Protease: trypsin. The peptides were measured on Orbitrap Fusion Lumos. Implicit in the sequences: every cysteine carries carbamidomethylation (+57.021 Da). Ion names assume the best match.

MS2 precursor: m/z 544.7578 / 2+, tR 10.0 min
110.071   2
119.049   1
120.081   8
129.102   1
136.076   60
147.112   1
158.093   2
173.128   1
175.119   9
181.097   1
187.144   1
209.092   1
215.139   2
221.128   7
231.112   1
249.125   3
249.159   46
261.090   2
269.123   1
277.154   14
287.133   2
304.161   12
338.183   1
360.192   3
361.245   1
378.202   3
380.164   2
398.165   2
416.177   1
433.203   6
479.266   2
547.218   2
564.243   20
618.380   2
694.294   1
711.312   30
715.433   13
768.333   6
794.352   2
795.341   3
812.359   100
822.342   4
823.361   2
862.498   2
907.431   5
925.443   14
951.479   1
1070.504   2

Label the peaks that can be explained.
175.119 → y1+ +R
304.161 → y2+ +E
433.203 → y3+ +E
564.243 → y4+ +M
711.312 → y5+ +F
812.359 → y6+ +T
925.443 → y7+ +L
277.154 → b2+ +YL
378.202 → b3+ +T
158.093 → y1-NH3+
287.133 → y2-NH3+
416.177 → y3-NH3+
547.218 → y4-NH3+
794.352 → y6-H2O+
398.165 → y6-NH3++
907.431 → y7-H2O+
360.192 → b3-H2O+
249.159 → a2+
187.144 → internal-LT-CO
215.139 → internal-LT
221.128 → internal-TF-CO
231.112 → internal-TF-H2O
249.125 → internal-TF
261.090 → internal-ME
380.164 → internal-TFM
120.081 → imm(F)
136.076 → imm(Y)

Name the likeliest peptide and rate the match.
YLTFMEER
ID confidence: 99%

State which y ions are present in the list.
y1, y2, y3, y4, y5, y6 and y7.

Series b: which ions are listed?
b2 and b3.